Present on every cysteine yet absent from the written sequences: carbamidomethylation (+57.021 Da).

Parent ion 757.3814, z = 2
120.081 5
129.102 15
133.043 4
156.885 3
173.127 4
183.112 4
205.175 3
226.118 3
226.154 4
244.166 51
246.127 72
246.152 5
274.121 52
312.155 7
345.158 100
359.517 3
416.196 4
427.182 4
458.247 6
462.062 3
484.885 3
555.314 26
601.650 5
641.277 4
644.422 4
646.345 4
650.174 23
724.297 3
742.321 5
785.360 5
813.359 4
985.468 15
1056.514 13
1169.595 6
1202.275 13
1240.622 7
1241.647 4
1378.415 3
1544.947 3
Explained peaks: 129.102: y1-H2O, 133.043: a1, 226.154: y2-H2O, 244.166: y2, 246.127: a2, 274.121: b2, 312.155: DPV internal, 345.158: b3, 427.182: VDDP internal, 458.247: b4, 555.314: y5, 785.360: y7, 985.468: y9, 1056.514: b10, 1169.595: y11, 1240.622: y12
Assignment: CLALATVDDPVDPK
Reliability: secure
Runners-up: none in contention
Modified residues: only the fixed ones; Calculated monoisotopic mass: 1512.7494 Da; Intensity explained: 77%; Cleavages seen: 8 of 13; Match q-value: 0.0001; Order not fixed by the main ion series: C1-L2, T6-V7, V11-D12, P13-K14

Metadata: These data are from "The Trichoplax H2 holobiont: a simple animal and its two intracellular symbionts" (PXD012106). Organism of origin: Trichoplax sp. H2. Sample conditions: material: whole animals. The proteins underwent trypsin digestion. Spectra from Q Exactive, fragmentation method HCD.